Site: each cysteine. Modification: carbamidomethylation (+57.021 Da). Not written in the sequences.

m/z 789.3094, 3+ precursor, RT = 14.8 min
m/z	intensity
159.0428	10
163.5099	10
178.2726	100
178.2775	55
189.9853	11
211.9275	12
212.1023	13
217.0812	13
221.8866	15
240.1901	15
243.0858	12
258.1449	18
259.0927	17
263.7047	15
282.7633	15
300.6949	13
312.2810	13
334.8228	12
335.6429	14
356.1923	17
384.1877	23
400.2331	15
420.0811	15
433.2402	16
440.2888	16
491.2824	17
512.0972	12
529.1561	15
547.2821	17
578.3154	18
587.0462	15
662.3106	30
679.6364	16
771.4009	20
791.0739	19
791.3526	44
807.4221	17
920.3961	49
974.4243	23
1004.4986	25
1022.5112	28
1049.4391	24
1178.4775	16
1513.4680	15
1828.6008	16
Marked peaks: 433.2402 [y4] | 547.2821 [y5] | 662.3106 [y6] | 791.3526 [y7] | 920.3961 [y8] | 1049.4391 [y9] | 1178.4775 [y10] | 258.1449 [y2-NH3]
ID: INNDNNDDTDGEEEEDNSAQK (0.90)
Mods: none; Chemical formula: C89H136N28O48; Theoretical neutral mass: 2364.9062 Da; Precursor error: +0.1 ppm; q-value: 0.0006; Order not shown by the fragments: I1-G11, S18-K21

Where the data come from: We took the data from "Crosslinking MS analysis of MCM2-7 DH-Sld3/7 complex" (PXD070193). The sample derives from Saccharomyces cerevisiae. Crosslinking mass spectrometry was used to check the 3D organisation of the phosphorylated MCM2-7 double hexamer bound to Sld3-Sld7, especially the flexible Sld3/7 regions, in support of cryo-EM models. A single BS3-crosslinked preparation was digested and fractionated by size exclusion chromatography, and each fraction was analysed by LC-MS/MS, with some fractions injected twice. Sample conditions: run type: fraction series; material: purified MCM2-7 double hexamer-Sld3/Sld7 protein complex; treatment: BS3 crosslinking; dose: 5 mM BS3; extract: tryptic peptides, size exclusion enriched crosslinked peptides; fraction: SEC fraction 10. Peptides were produced with trypsin as the protease. Mass spectrometer used: Orbitrap Fusion Lumos.